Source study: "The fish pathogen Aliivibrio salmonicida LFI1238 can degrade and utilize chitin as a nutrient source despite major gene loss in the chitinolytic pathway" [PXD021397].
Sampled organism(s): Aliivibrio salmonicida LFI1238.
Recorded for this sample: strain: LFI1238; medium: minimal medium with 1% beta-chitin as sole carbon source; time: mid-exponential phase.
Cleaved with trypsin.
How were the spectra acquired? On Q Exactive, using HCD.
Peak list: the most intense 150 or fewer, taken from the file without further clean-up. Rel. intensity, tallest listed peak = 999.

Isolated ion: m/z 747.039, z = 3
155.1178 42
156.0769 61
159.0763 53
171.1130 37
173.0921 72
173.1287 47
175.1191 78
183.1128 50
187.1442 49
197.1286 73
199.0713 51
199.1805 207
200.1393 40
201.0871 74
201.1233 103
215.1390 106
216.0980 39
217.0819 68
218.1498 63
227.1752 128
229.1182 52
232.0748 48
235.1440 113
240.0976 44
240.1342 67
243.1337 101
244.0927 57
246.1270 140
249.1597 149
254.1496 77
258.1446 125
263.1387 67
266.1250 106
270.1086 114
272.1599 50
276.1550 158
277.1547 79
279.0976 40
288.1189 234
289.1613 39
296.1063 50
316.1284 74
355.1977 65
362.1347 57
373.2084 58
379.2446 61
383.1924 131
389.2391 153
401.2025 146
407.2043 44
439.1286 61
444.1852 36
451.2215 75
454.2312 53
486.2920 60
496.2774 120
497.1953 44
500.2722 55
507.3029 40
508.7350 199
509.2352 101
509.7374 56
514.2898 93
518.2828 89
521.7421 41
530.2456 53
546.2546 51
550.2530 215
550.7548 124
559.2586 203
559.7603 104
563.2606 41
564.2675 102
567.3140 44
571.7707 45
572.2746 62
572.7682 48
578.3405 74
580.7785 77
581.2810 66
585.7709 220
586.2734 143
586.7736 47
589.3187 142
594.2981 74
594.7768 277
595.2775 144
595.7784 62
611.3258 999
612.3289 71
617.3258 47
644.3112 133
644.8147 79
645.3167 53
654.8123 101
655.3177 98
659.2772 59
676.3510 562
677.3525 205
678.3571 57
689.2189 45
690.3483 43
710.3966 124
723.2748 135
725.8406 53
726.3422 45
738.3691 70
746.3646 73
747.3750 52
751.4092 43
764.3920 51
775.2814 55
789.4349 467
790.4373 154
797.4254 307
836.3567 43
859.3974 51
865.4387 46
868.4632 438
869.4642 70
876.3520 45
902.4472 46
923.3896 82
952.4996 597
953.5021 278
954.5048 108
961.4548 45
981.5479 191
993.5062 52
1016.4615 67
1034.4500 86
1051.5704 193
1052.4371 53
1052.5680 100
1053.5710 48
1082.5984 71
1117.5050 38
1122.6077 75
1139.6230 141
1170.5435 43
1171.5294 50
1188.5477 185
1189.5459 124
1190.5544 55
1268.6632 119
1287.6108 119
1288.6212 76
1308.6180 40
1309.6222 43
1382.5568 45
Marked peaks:
mz,ion
276.1550,y2
389.2391,y3
518.2828,y4
589.3187,y5
676.3510,y6
789.4349,y7
952.4996,y8
1051.5704,y9
1122.6077,y10
379.2446,b3
507.3029,b4
578.3405,b5
738.3691,b6
451.2215,b7++
1016.4615,b8
508.7350,b8++
1117.5050,b9
559.2586,b9++
1188.5477,b10
594.7768,b10++
1287.6108,b11
644.3112,b11++
725.8406,b12++
258.1446,y2-H2O
500.2722,y4-H2O
550.2530,b9-H2O++
1170.5435,b10-H2O
1171.5294,b10-NH3
585.7709,b10-H2O++
254.1496,TAV-H2O internal
270.1086,DTA-H2O internal
272.1599,TAV internal
288.1189,DTA internal
401.2025,LSAE internal
439.1286,C(cam)YD internal
497.1953,HQAC(cam) internal
509.2352,b8++ 13C
509.7374,b8++ 13C2
550.7548,b9-H2O++ 13C
559.7603,b9++ 13C
586.2734,b10-H2O++ 13C
586.7736,b10-H2O++ 13C2
595.2775,b10++ 13C
595.7784,b10++ 13C2
644.8147,b11++ 13C
645.3167,b11++ 13C2
677.3525,y6 13C
678.3571,y6 13C2
726.3422,b12++ 13C
790.4373,y7 13C
953.5021,y8 13C
954.5048,y8 13C2
1052.5680,y9 13C
1053.5710,y9 13C2
1189.5459,b10 13C
1190.5544,b10 13C2
1288.6212,b11 13C
Match: KIHQAC(cam)YDTAVYLSAEIEK (99%)
Intensity explained: 49% | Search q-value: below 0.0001 | Protein: Glutamate decarboxylase (gadB, B6EJL8) | Organism: Aliivibrio salmonicida | Neutral mass: 2238.095 Da | Order taken from the database: K1-H3, E18-K19